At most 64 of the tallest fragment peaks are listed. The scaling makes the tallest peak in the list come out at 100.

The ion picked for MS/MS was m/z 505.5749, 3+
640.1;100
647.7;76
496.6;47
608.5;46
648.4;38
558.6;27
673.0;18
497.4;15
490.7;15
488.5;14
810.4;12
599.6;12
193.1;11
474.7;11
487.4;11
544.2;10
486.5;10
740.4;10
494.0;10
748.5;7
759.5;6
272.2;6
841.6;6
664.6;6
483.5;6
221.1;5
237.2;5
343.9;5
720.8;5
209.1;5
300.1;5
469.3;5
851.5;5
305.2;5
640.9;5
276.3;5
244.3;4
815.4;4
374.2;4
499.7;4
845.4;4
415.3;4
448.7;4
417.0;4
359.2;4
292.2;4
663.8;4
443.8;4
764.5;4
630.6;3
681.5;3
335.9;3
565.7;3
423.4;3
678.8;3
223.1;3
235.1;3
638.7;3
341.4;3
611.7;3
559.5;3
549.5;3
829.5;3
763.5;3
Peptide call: not identified

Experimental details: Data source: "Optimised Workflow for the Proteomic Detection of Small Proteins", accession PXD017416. The analysed material came from Bacillus subtilis subsp. subtilis str. 168. The sample: strain: 168 trp+; material: cells; extract: trypsin digest; method: LTQ Orbitrap Elite, CID. The proteins underwent trypsin digestion. For these spectra the fragmentation method was CID. MS2 resolution: low (0.5 m/z tolerance).